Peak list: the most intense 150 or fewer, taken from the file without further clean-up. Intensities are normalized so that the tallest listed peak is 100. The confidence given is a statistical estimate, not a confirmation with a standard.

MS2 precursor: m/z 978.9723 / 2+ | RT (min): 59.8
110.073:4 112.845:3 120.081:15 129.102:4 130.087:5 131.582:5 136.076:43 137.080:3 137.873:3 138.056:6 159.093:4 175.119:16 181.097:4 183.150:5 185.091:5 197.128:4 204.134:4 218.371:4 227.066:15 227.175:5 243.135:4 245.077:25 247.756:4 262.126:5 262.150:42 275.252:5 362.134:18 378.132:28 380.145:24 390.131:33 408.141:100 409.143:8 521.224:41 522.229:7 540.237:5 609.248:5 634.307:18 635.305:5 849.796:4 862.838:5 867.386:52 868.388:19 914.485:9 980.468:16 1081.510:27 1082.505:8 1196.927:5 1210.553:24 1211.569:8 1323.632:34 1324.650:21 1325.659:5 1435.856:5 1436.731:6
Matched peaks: 408.14: b_3+, 867.39: y_7+, 136.08: imm Y, 262.15: y_2+, 521.22: b_4+, 1323.63: y_11+, 390.13: b_3-H2O+, 1081.51: y_9+, 245.08: b_2+, 380.15: a_3+, 1210.55: y_10+, 868.39: y_7+ iso1, 634.31: b_5+, 175.12: y_1+, 227.07: b_2-H2O+, 409.14: b_3+ iso1, 1082.51: y_9+ iso1, 522.23: y_4-H2O+, 1436.73: y_12+, 227.18: int(LI), 635.31: b_5+ iso1, 540.24: y_4+, 243.14: int(LE), 137.08: imm Y iso1
Ranked matches:
#1 [Acetyl]-DSYLILETLPTEYDSR	99%
Modified residues: acetylation on the N-terminus; Precursor mass error: -3.2 ppm; Explained intensity: 72%; Organism: Homo sapiens; Order not fixed by the main ion series: D1-S2, T8-L9, P10-E12, Y13-D14

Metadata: Origin (species): Homo sapiens. The sample: material: ejaculated spermatozoa. Peptides were generated by digestion with trypsin. Frag. method: HCD.